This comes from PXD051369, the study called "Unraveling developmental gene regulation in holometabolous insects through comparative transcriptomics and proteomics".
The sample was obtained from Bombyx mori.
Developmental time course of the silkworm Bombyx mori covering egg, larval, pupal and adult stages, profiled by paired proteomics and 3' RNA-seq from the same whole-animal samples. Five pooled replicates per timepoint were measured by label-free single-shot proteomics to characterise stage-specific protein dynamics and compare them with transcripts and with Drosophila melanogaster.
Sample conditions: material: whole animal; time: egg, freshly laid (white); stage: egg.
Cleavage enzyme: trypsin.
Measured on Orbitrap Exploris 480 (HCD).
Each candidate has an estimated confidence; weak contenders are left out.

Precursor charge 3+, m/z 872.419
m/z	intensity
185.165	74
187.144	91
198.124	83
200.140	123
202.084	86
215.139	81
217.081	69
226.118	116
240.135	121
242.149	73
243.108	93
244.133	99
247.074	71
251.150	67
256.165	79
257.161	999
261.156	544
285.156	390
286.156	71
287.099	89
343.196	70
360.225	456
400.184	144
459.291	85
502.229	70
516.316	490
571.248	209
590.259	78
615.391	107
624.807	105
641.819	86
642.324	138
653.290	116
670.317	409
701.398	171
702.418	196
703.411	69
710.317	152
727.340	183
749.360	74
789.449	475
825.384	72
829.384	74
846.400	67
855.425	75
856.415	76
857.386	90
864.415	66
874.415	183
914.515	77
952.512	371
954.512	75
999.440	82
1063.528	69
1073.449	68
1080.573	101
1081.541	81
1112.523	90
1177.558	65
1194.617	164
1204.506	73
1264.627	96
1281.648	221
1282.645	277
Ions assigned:
int. TL-CO: 187.144
int. SN: 202.084
int. TL: 215.139
int. DT: 217.081
int. NQ: 243.108
y2-NH3: 244.133
int. MD: 247.074
int. VGV: 256.165
a2: 257.161
y2: 261.156
b2: 285.156
int. DGN: 287.099
y3-NH3: 343.196
y3: 360.225
b3: 400.184
y4: 459.291
y5: 516.316
b5: 571.248
a6: 642.324
b6-NH3: 653.290
b6: 670.317
y7: 702.418
b7-NH3: 710.317
b7: 727.340
y8: 789.449
b8-NH3: 857.386
b8: 874.415
y9: 952.512
y10: 1080.573
y11: 1194.617
b11-NH3: 1204.506
y12-NH3: 1264.627
y12: 1281.648
y12 iso1: 1282.645
Rank 1: (cam)-NIDGNVGFMDTLSNQYSSVGVVNK
Conf.: 0.65
Measured neutral mass: 2614.235 Da